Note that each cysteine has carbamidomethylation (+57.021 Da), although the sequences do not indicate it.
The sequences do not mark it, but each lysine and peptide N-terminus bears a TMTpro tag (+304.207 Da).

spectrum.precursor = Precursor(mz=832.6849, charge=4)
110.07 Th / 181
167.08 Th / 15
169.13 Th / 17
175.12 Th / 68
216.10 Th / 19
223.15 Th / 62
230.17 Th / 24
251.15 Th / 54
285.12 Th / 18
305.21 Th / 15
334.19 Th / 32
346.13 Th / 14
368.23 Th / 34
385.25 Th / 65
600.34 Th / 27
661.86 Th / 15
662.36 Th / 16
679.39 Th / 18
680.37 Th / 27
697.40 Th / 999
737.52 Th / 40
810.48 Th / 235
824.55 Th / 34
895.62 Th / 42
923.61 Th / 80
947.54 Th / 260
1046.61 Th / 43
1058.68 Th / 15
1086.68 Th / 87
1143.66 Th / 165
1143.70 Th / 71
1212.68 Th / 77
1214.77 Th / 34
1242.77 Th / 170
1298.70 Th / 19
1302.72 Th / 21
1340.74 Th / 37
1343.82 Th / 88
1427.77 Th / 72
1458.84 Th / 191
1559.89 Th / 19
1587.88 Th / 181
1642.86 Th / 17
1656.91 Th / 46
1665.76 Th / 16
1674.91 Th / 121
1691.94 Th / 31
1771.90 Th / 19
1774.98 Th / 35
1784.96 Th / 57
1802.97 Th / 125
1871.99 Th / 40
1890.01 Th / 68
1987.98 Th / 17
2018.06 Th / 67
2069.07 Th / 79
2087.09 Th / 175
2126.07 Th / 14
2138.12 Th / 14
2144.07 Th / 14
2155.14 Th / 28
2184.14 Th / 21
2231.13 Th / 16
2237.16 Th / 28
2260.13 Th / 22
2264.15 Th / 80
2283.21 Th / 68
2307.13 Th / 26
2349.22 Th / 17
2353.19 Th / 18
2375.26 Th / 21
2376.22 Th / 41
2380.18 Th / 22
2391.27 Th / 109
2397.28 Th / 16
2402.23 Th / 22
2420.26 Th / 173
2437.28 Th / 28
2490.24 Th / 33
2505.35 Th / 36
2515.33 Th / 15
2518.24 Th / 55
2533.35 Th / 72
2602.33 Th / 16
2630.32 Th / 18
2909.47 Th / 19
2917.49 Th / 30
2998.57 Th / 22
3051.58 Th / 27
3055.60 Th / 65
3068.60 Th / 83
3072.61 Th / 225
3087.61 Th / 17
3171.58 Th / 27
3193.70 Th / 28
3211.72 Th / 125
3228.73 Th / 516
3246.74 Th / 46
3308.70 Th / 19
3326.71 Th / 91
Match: KSVYGVTDESQSQS(ph)PVHIPSQPIR
Confidence: 99%
Runners-up: none found
Formula: C130[13C]14H234N35[15N]4O48P; Mass error: -1.6 ppm; Explained intensity: 68%; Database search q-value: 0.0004; Precursor neutral mass: 3326.710 Da; Residues the ladder does not order: S20-Q21, P22-I23
Ions assigned: 110.07 imm. H, 175.12 y1, 216.10 int SQ, 223.15 int HI-CO, 251.15 int HI, 305.21 intact tag, 334.19 int PVH, 368.23 y3-NH3, 385.25 y3, 600.34 y5, 679.39 y6-H2O, 680.37 y6-NH3, 697.40 y6, 737.52 b1, 810.48 y7, 824.55 b2, 895.62 a3, 923.61 b3, 947.54 y8, 1046.61 y9, 1058.68 a4, 1086.68 b4, 1143.66 y10, 1143.70 b5, 1212.68 y11-H3PO4, 1214.77 a6, 1242.77 b6, 1340.74 y12-H3PO4, 1343.82 b7, 1427.77 y13-H3PO4, 1458.84 b8, 1559.89 a9, 1587.88 b9, 1642.86 y15-H3PO4, 1656.91 b10-H2O, 1674.91 b10, 1771.90 y16-H3PO4, 1774.98 a11, 1784.96 b11-H2O, 1802.97 b11, 1871.99 b12-H2O, 1890.01 b12, 1987.98 y18-H3PO4, 2018.06 b13, 2087.09 b14-H3PO4, 2144.07 y20-H3PO4, 2184.14 b15-H3PO4, 2283.21 b16-H3PO4, 2307.13 y21-H3PO4, 2420.26 b17-H3PO4, 2490.24 a17, 2518.24 b17, 2533.35 b18-H3PO4

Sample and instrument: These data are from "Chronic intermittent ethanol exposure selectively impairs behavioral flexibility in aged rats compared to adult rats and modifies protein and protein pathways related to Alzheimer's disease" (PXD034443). The analysed material came from Rattus norvegicus. Recorded for this sample: material: hippocampus; time: aged (70 weeks old at start); extract: phosphopeptide enrichment; tmt mix: ethanol gavage and water gavage rats; fraction: 4. The protease used was trypsin. Run on Q Exactive HF.